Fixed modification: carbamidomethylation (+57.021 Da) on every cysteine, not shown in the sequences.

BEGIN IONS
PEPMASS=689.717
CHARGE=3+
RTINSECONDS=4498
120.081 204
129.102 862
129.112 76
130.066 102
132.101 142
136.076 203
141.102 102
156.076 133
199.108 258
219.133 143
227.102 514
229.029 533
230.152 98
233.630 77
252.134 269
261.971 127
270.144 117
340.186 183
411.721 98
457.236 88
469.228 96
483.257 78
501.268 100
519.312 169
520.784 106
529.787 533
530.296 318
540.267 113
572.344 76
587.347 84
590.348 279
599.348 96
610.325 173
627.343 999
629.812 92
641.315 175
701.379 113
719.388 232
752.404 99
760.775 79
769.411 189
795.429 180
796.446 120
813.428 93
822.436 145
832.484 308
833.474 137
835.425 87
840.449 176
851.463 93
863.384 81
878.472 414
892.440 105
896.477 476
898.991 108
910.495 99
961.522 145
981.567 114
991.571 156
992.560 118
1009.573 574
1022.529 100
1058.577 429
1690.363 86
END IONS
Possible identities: {"KEAQAVPATLPELEATKASL": "almost certain"}
Chemical formula: C91H155N23O31 | Calculated monoisotopic mass: 2066.1259 Da | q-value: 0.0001 | From protein: Plectin (PLEC, Q15149) | Residues: 1250-1269 | Taxon: Homo sapiens | Precursor neutral mass: 2066.129 Da | Order not shown by the fragments: K1-Q4, A5-V6, P7-A8, T16-A18
Peak labels:
132.10  y1
219.13  y2
519.31  y5
590.35  y6
719.39  y7
832.48  y8
961.52  y9
1058.58  y10
529.79  y10^2
457.24  b4
627.34  b6
795.43  b8
896.48  b9
1009.57  b10
572.34  y6-H2O
701.38  y7-H2O
520.78  y10-H2O^2
610.33  b6-NH3
878.47  b9-H2O
230.15  a2
599.35  a6
981.57  a10
199.11  internal PE-CO
227.10  internal PE
252.13  internal PAT-H2O
270.14  internal PAT
340.19  internal LPE
469.23  internal PELE
540.27  internal PELEA
641.32  internal PELEAT

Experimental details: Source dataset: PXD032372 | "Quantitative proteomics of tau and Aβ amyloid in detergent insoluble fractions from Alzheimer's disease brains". The material is from Homo sapiens. Sarkosyl-insoluble pellets from frontal cortex of Alzheimer's disease brains were analysed by quantitative proteomics to measure amyloid-beta and tau peptides and their modifications. All runs are from AD brains; there is no control group. Experimental condition: material: frontal cortex; clinical group: Alzheimer's disease. Peptides were produced with Lys-N as the protease. Spectra from Orbitrap Eclipse, fragmentation method HCD.